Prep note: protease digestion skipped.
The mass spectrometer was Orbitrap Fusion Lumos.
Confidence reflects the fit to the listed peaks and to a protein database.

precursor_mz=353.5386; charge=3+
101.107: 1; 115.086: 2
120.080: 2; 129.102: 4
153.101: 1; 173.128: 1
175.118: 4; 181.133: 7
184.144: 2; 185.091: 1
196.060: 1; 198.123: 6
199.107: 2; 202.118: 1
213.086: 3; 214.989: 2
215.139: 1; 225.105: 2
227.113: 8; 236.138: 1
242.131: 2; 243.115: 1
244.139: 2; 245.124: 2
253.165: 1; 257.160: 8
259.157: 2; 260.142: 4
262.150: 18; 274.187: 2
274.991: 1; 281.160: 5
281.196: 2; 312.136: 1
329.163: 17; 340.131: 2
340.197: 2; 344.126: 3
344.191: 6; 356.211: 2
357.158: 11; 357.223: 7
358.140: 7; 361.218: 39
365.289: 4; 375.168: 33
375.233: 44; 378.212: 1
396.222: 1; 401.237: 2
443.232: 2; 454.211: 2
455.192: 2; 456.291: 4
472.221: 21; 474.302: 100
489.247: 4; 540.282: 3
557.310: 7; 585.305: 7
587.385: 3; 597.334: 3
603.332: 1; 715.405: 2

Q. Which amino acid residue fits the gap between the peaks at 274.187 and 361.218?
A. The match is serine (S): gap 87.031, residue mass 87.032.

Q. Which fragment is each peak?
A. 274.187 = y2, 361.218 = y3, 474.302 = y4, 587.385 = y5, 260.142 = b2, 375.168 = b3, 472.221 = b4, 585.305 = b5, 257.160 = y2-NH3, 344.191 = y3-NH3, 456.291 = y4-H2O, 242.131 = b2-H2O, 243.115 = b2-NH3, 357.158 = b3-H2O, 358.140 = b3-NH3, 454.211 = b4-H2O, 455.192 = b4-NH3, 101.107 = a1, 557.310 = a5, 185.091 = int(DP-CO), 213.086 = int(DP), 244.139 = int(SR), 344.126 = int(MDP), 357.223 = int(ISR)

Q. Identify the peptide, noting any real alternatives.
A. KMDPIISRV
Assignment confidence: almost certain

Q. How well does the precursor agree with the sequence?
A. The calculated value is m/z 353.5391, and the resulting error is -1.3 ppm.